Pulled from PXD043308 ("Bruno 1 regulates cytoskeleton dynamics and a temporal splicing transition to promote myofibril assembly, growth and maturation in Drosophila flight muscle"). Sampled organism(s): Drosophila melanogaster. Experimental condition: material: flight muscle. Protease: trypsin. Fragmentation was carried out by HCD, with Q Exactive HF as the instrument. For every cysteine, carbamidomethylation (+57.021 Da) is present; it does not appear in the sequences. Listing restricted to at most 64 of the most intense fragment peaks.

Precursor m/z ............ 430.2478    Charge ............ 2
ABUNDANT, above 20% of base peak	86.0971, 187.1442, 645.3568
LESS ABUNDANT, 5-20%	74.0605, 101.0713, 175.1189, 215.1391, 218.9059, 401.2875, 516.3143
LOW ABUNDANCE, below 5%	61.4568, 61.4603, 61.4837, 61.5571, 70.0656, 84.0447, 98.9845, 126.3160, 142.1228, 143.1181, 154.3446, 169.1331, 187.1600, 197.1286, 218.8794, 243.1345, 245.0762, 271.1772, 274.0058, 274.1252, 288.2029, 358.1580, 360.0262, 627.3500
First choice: TLEDLLR [99%]
PTMs: none
Elemental formula: C37H66N10O13
Calculated monoisotopic mass: 858.4811 Da
Precursor error: -0.0 ppm
Backbone bonds with an ion: 5 of 6
Ion assignments: 74.0605 [a1]; 84.0447 [imm. E-H2O]; 86.0971 [imm. L/I]; 175.1189 [y1]; 187.1442 [a2]; 197.1286 [b2-H2O]; 215.1391 [b2]; 243.1345 [internal LE]; 245.0762 [internal ED]; 271.1772 [y2-NH3]; 288.2029 [y2]; 358.1580 [internal LED]; 401.2875 [y3]; 516.3143 [y4]; 627.3500 [y5-H2O]; 645.3568 [y5]